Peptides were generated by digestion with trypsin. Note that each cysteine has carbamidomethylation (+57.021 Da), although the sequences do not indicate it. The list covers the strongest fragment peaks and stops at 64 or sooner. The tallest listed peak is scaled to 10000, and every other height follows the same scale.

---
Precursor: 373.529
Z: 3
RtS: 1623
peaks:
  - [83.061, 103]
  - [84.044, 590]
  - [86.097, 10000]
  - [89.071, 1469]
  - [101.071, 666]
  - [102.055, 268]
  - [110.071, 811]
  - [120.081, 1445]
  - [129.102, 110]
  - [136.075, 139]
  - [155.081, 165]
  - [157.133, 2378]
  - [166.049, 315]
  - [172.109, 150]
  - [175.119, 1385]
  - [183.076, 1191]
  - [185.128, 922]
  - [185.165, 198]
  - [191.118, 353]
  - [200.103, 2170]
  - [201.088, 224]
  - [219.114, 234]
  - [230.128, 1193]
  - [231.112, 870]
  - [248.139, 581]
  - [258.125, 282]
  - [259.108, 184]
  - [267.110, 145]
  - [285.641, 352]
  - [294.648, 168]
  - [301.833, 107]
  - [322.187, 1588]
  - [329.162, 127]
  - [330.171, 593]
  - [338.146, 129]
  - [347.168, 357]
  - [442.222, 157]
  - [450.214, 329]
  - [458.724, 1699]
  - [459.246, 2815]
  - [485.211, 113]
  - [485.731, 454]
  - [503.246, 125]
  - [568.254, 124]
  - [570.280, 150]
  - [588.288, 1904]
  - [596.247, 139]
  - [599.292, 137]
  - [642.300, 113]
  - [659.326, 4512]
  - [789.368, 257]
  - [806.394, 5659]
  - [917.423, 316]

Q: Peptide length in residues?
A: Its length is 9 residues.

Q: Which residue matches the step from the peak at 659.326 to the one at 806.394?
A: The peaks are 147.068 apart, matching phenylalanine (F) with residue mass 147.068.

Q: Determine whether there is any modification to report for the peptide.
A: Negative.

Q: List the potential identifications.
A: LAQFAEHFR (confident, 99%)

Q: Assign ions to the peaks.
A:
- 84.04: E-H2O immonium
- 86.10: L/I immonium
- 101.07: Q immonium
- 102.06: E immonium
- 110.07: H immonium
- 120.08: F immonium
- 157.13: a2
- 172.11: internal-AQ-CO
- 175.12: y1
- 183.08: internal-AE-H2O
- 185.13: b2
- 191.12: internal-FA-CO
- 200.10: internal-AQ
- 201.09: internal-AE
- 219.11: internal-FA
- 230.13: y3 2+
- 267.11: internal-EH
- 285.64: y4-H2O 2+
- 294.65: y4 2+
- 322.19: y2
- 338.15: internal-AEH
- 442.22: y3-NH3
- 458.72: y7-H2O 2+
- 459.25: y3
- 485.21: internal-FAEH
- 503.25: y8 2+
- 570.28: y4-H2O
- 588.29: y4
- 642.30: y5-NH3
- 659.33: y5
- 789.37: y6-NH3
- 806.39: y6
- 917.42: y7-NH3

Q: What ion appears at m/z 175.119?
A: The ion y1 accounts for m/z 175.119: the last residue (R), charge 1+.

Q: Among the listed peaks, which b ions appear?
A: b2.

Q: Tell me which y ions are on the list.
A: y1, y2, y3, y4, y5, y6 and y8.